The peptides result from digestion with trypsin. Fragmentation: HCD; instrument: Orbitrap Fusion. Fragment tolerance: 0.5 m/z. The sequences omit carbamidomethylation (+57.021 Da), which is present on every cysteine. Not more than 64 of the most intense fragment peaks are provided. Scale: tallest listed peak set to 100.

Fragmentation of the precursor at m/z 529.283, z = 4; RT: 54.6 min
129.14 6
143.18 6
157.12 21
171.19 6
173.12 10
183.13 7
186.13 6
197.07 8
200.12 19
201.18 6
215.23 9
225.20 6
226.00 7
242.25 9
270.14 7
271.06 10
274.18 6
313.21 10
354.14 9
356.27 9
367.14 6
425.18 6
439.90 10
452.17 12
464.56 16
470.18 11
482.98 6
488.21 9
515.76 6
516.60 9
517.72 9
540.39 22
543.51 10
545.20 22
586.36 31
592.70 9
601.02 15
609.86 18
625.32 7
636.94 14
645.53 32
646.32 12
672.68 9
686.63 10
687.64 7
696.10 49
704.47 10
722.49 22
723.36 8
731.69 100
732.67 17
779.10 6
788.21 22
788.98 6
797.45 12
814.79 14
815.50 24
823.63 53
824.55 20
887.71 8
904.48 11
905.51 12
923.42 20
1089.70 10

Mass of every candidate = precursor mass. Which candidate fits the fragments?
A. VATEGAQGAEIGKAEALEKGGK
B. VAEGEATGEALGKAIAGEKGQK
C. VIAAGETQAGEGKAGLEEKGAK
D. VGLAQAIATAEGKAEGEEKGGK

The answer is D, VGLAQAIATAEGKAEGEEKGGK.

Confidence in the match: 0.99
Explained peaks: b2 at 157.12, y2-H2O at 186.13, a3 at 242.25, b3 at 270.14, y14+++ at 464.56, y15+++ at 488.21, b6 at 540.39, y11++ at 545.20, y12-H2O++ at 601.02, y12++ at 609.86, y13++ at 645.53, y21+++ at 672.68, y14++ at 696.10, y7 at 704.47, y15-H2O++ at 722.49, y15++ at 731.69, y16-H2O++ at 779.10, y16++ at 788.21, y17++ at 823.63, y18++ at 887.71, y9 at 904.48, y19++ at 923.42, y11 at 1089.70